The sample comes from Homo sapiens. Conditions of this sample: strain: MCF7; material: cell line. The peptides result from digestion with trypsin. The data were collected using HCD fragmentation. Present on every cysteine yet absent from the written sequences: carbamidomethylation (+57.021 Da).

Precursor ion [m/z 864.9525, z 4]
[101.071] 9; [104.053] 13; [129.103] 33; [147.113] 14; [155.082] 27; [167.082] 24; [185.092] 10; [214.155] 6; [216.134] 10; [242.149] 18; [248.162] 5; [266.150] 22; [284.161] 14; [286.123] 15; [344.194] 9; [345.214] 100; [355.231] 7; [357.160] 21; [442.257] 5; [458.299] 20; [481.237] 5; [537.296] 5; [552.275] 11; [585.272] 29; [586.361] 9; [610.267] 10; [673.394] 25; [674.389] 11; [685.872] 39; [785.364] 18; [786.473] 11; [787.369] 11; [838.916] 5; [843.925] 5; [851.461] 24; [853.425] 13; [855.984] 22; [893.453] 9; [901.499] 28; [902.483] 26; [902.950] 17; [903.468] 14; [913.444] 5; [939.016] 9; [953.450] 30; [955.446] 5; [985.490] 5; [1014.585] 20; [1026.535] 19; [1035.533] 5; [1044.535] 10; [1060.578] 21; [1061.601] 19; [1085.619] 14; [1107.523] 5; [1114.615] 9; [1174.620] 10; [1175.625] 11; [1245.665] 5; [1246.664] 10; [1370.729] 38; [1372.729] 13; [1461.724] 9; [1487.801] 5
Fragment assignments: 147.113 is y_1, 248.162 is y_2, 345.214 is y_3, 458.299 is y_4, 586.361 is y_5, 673.394 is y_6, 786.473 is y_7, 901.499 is y_8, 1014.585 is y_9, 1085.619 is y_10, 1370.729 is y_13, 685.872 is y_13²⁺, 1175.625 is y_24²⁺, 344.194 is b_4, 785.364 is b_8, 953.450 is b_10, 1107.523 is b_12, 129.103 is y_1-H2O, 787.369 is b_18-H2O²⁺, 843.925 is b_19-H2O²⁺, 893.453 is b_20-H2O²⁺, 985.490 is b_22-H2O²⁺, 1035.533 is b_23-NH3²⁺, 101.071 is a_2, 155.082 is PG internal, 167.082 is PS-H2O internal, 185.092 is PS internal, 214.155 is QI-CO internal, 216.134 is SK internal, 242.149 is QI internal, 266.150 is PAP internal, 284.161 is VPS internal, 286.123 is PGM internal, 357.160 is PGMA internal, 585.272 is PGMALD internal, 610.267 is PPSCPA internal, 104.053 is immonium M
Top hit: AGSKPPSCPAPGPTGAASIVPSVPGMALDLSQIPTK
Confidence: 0.90
Mods: only the fixed ones
Chemical formula: C151H250N40O48S2
Monoisotopic mass: 3455.7793 Da
Matched intensity: 69%
Bonds covered: 15 of 35
Protein match: 2'-5'-oligoadenylate synthase 3 (OAS3, Q9Y6K5)
Order not fixed by the main ion series: A1-K4, P5-C8, P9-A10, P11-G12, P13-V23, P24-M26